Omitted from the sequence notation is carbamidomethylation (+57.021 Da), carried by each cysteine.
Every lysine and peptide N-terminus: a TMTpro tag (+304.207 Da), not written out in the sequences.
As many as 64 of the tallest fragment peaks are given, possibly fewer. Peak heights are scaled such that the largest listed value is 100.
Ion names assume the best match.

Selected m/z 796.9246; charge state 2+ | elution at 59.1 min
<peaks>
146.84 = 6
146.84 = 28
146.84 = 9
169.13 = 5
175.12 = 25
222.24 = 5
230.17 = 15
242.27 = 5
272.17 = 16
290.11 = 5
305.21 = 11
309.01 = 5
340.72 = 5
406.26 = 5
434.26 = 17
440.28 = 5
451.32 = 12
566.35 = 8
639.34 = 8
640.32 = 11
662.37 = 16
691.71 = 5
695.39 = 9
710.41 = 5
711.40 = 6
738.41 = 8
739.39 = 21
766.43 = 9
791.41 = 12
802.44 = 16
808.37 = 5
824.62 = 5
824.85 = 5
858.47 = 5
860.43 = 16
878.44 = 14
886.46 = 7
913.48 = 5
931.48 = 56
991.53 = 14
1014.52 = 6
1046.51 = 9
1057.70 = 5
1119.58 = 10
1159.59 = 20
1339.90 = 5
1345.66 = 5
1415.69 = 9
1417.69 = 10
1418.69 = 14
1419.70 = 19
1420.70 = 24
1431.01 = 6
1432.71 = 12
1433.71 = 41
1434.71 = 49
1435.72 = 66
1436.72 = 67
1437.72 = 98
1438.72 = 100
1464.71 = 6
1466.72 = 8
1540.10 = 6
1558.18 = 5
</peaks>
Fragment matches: 175.12 [y1], 305.21 [cleaved tag], 406.26 [a1], 434.26 [b1], 662.37 [b3], 791.41 [b4], 802.44 [y7], 860.43 [b5-H2O], 878.44 [b5], 913.48 [y8-H2O], 931.48 [y8], 991.53 [b6], 1046.51 [y9], 1119.58 [b7], 1159.59 [y10]
Hits:
* ELDESLQVAER (almost certain, 99%)
Modifications: only the fixed ones; Protein: Clusterin (CLU, P10909); Species: Homo sapiens; Precursor neutral mass: 1591.835 Da; Order not fixed by the main ion series: V8-E10

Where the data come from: In terms of species, the sample is from Homo sapiens. Sample details: strain: IMR-90; material: lung fibroblast culture supernatant (secretome); method: TMT multiplexed, Orbitrap Fusion Lumos; extract: tryptic peptides. The peptides result from digestion with trypsin.